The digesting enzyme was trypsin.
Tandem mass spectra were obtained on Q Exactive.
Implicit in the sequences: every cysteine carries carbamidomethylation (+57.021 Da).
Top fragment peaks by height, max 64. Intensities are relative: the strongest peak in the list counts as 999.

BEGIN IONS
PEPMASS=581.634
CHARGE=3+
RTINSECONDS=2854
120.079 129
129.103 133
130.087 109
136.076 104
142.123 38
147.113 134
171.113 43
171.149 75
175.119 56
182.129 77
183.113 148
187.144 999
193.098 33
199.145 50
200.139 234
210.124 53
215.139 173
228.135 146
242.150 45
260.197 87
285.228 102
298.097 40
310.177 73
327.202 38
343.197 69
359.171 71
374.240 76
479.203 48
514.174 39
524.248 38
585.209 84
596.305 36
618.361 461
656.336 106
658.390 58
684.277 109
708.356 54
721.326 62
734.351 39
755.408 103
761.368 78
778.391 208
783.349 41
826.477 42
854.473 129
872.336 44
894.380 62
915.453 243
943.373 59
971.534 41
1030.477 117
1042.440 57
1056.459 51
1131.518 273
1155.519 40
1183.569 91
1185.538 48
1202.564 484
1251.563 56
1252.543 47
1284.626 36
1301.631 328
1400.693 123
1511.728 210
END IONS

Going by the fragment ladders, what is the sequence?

The precursor m/z of 581.634 at charge 3+ translates to a neutral mass of 1741.880 Da.

y ions: C-terminus first, starting mass water plus a proton (19.018):
y1 147.113: +128.095 = K
y2 260.197: +113.084 = L/I
y3 374.240: +114.043 = N
y5 618.361: +244.121 = a gap that could be F + P, or L/I + M
y6 778.391: +160.030 = C(+57.02)
y7 915.453: +137.062 = H
y8 1030.477: +115.024 = D
y9 1131.518: +101.041 = T
y10 1202.564: +71.046 = A
y11 1301.631: +99.067 = V
y12 1400.693: +99.062 = V
MH+ minus the last y ion: 342.19 = a gap that could be R + W

For the b series, read from the N-terminus and start from a proton (1.007):
b2 215.139: +214.132 = a gap that could be L/I + T
b3 343.197: +128.058 = Q

These steps get as far as <gap 214.132>QVVATDHC<gap 244.121>NLK, leaving the gaps open. Leu and Ile weigh the same, so both are written L.

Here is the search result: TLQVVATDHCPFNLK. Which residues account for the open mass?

Gap 214.132 -> TL (214.132)
Gap 244.121 -> PF (244.121)
Peptide mass: 1741.882 Da (calculated).

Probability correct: 0.99
Peaks accounted for: 147.113 [y1], 260.197 [y2], 374.240 [y3], 618.361 [y5], 778.391 [y6], 915.453 [y7], 1030.477 [y8], 1131.518 [y9], 1202.564 [y10], 1301.631 [y11], 1400.693 [y12], 215.139 [b2], 343.197 [b3], 129.103 [y1-H2O], 130.087 [y1-NH3], 761.368 [y6-NH3], 1185.538 [y10-NH3], 1511.728 [y13-NH3], 187.144 [a2], 171.113 [internal VA], 171.149 [internal VV-CO], 199.145 [internal VV], 200.139 [internal QV-CO], 228.135 [internal QV], 242.150 [internal LQ], 298.097 [internal HC], 327.202 [internal QVV], 359.171 [internal PFN], 514.174 [internal TDHC], 120.079 [immonium F]